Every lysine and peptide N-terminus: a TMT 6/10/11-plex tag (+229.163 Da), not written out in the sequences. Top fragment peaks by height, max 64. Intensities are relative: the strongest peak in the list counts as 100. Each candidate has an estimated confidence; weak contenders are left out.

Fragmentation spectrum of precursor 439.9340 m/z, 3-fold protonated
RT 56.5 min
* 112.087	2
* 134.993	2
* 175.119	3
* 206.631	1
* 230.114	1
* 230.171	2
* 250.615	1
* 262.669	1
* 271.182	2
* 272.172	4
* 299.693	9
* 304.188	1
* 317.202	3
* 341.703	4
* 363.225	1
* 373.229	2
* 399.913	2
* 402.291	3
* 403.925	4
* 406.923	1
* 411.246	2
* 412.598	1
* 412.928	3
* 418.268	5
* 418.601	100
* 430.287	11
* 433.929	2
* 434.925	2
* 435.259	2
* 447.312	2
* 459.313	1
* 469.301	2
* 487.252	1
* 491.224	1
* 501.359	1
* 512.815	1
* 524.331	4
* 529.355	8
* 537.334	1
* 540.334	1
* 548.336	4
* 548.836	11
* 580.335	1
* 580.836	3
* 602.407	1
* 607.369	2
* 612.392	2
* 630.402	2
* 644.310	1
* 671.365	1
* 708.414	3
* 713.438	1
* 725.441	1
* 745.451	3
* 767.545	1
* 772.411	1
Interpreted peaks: 175.119 = y1+, 272.172 = y2+, 271.182 = y4++, 317.202 = b1+, 430.287 = b2+, 529.355 = b3+, 630.402 = b4+, 411.246 = y3-NH3+, 524.331 = y4-NH3+, 262.669 = y4-NH3++, 671.365 = y5-NH3+, 725.441 = y6-CH4SO+, 772.411 = y6-NH3+, 612.392 = b4-H2O+, 713.438 = b5-CH4SO+, 402.291 = a2+, 501.359 = a3+, 602.407 = a4+, 418.601 = p-CH4SO+++, 433.929 = p-H2O+++, 112.087 = imm R-NH3, 230.171 = intact tag
Likeliest peptide: SLVTM(ox)IRPR - 0.99
Modified residues: oxidation on M5
Molecular formula: C54[13C]4H105N16[15N]O15S
Calculated mass: 1316.7801 Da
Mass error: +0.0 ppm
Explained intensity: 66%
Bond coverage: 7 of 8
Protein: PF03932 family protein CutC (cutC, A0A180BCT8)
Order not shown by the fragments: I6-R7

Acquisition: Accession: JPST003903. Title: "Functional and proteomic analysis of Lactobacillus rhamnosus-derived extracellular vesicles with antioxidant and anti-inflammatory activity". The specimen is from Lacticaseibacillus rhamnosus. The study compares the proteomes of naturally secreted extracellular vesicles (EVs) and artificially generated cell-derived vesicles (CDVs) from a water kefir isolate of Lactobacillus rhamnosus. The vesicle types were also compared in antioxidant and anti-inflammatory cell assays. Six samples were TMT 6-plex labelled and pooled into one LC-MS/MS run. The digesting enzyme was trypsin. Fragmentation = HCD.